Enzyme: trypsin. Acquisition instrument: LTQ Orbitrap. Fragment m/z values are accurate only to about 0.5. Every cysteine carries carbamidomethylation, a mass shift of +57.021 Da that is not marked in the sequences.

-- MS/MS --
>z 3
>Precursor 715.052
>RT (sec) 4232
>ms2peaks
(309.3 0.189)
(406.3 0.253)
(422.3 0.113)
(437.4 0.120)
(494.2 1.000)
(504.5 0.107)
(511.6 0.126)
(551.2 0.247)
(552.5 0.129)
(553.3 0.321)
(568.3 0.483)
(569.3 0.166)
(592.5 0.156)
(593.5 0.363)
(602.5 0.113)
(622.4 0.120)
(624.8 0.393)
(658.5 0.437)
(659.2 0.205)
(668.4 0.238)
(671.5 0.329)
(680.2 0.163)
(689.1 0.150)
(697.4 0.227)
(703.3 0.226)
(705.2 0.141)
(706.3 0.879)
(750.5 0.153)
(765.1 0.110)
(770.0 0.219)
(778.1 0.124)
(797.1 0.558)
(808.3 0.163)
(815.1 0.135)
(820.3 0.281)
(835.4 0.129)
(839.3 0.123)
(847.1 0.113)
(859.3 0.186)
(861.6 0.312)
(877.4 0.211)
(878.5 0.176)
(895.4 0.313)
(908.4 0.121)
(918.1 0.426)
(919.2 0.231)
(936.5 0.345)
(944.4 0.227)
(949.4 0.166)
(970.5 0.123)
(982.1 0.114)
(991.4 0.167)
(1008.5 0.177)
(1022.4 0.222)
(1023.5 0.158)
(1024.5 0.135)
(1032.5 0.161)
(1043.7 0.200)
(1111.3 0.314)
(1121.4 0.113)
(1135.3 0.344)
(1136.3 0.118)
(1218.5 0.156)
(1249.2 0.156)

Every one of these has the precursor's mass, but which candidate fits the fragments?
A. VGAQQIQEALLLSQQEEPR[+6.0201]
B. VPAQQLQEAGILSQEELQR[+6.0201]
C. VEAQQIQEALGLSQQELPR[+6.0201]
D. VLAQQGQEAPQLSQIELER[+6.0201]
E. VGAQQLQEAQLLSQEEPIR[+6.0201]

B. b and y ions matched in the spectrum: 3 for A, 13 for B, 2 for C, 4 for D and 2 for E.

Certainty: 99%
Fragment annotation:
- 309.3: y2
- 422.3: y3
- 511.6: b10++
- 551.2: y4
- 568.3: b11++
- 624.8: b12++
- 668.4: b13++
- 680.2: y5
- 797.1: b15++
- 808.3: y6
- 861.6: b16++
- 877.4: b8-NH3 or y7-H2O
- 895.4: y7
- 918.1: b17++
- 982.1: b18++
- 991.4: y8-NH3
- 1008.5: y8
- 1022.4: b10 or y18++
- 1121.4: y9
- 1135.3: b11
- 1136.3: b11 M+1